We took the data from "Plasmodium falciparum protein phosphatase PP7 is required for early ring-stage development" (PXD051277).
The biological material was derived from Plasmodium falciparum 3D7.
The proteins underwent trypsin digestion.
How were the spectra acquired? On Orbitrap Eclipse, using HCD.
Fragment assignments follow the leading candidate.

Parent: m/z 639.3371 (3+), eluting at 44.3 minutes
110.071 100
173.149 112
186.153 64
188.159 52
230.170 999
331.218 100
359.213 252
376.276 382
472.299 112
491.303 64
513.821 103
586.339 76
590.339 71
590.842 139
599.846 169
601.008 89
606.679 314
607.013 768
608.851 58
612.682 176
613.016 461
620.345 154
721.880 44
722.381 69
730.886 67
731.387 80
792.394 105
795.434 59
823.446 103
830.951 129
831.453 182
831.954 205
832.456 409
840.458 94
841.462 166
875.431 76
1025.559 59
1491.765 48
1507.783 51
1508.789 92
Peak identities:
  230.170 tag ion
  331.218 a1
  359.213 b1
  376.276 y1
  472.299 b2
  491.303 y2
  513.821 b5-H3PO4 2+
  586.339 b3
  599.846 b7-H3PO4 2+
  606.679 p-H3PO4 3+
  620.345 y3
  721.880 b9-H3PO4 2+
  722.381 b9-H3PO4 2+ iso1
  792.394 y5
  875.431 y6-H3PO4
Putative peptide: (+229.16)-EINK(+229.16)T(+79.97)GDEDK(+229.16)
Confidence: 99%
PTMs: a TMT 6/10/11-plex tag on the N-terminus, a TMT 6/10/11-plex tag on K4, phosphorylation on T5 and a TMT 6/10/11-plex tag on K10; Chemical formula: C70[13C]12H138N16[15N]3O30P; Theoretical neutral mass: 1914.9908 Da; Error: -0.7 ppm; Observed mass: 1914.989 Da; Order taken from the database: K4-T5, G6-D7